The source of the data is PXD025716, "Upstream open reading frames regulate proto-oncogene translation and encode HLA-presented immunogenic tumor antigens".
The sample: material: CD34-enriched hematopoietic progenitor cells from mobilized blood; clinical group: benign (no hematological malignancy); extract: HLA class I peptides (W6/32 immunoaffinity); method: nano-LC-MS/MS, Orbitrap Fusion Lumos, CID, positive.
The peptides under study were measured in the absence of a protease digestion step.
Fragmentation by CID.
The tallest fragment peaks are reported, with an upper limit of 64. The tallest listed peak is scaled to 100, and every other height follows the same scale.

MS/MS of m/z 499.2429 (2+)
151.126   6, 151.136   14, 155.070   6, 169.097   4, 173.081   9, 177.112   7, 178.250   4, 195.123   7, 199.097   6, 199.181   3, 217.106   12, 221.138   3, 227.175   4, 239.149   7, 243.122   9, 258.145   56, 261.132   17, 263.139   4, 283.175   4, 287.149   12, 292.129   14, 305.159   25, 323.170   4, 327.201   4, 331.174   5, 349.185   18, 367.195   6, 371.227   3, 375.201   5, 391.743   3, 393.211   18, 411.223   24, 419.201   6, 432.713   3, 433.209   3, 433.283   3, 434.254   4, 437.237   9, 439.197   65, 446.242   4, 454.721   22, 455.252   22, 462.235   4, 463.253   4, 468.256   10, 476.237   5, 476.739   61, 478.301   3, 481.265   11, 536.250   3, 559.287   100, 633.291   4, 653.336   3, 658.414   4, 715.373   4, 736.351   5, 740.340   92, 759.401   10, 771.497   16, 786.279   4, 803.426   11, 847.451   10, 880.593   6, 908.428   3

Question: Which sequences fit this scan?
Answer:
1. YQFPGFPAA (prob. 0.99)

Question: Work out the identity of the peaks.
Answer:
m/z 169.10: int(PA)
m/z 258.15: y3
m/z 292.13: b2
m/z 439.20: b3
m/z 462.24: y5
m/z 536.25: b4
m/z 559.29: y6
m/z 740.34: b6
m/z 908.43: b8

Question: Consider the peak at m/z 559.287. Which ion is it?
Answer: m/z 559.287 corresponds to y6, i.e. the last 6 residues (PGFPAA), charge 1+.

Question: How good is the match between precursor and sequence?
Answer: The calculated m/z comes out at 499.2425, for an error of +0.7 ppm.

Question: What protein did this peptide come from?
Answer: RNA-binding protein Musashi homolog 2 (MSI2, Q96DH6), residues 239 to 247.

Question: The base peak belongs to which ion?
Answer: m/z 559.287 represents y6, namely the last 6 residues (PGFPAA), charge 1+.